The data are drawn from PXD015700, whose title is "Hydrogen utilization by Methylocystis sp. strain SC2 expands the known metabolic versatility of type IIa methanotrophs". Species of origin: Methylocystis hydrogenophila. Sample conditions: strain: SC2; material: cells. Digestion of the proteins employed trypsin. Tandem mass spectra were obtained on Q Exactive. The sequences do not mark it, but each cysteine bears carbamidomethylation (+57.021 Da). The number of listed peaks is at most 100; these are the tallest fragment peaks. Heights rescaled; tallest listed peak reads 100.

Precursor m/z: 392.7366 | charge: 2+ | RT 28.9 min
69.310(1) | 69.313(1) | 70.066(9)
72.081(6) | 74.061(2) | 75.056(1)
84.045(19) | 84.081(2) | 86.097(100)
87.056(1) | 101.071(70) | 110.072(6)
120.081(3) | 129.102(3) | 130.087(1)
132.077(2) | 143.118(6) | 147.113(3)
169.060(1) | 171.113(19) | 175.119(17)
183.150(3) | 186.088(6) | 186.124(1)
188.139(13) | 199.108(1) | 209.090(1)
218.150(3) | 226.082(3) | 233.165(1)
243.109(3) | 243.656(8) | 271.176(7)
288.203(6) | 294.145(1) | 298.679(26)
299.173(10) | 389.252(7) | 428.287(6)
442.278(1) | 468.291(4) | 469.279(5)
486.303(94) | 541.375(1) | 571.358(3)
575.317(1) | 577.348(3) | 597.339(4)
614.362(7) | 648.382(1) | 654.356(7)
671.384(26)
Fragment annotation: 86.097 Imm-L/I, 486.303 y4, 101.071 Imm-Q, 298.679 y5-H2O++, 671.384 y6, 171.113 b2, 84.045 Imm-Q-NH3, 175.119 y1, 299.173 b3, 70.066 Imm-P, 243.656 y4++, 614.362 y5, 271.176 a3, 389.252 y3, 654.356 y6-NH3, 143.118 a2, 288.203 y2, 186.088 GQ internal, 469.279 y4-NH3, 597.339 y5-NH3, 468.291 y4-H2O, 74.061 Imm-T, 199.108 PT internal
Top hit: LGQPTLR
Match confidence: almost certain, 99%
Modified residues: none
Theoretical neutral mass: 783.4603 Da
Mass error: -2.1 ppm
Matched intensity: 85%
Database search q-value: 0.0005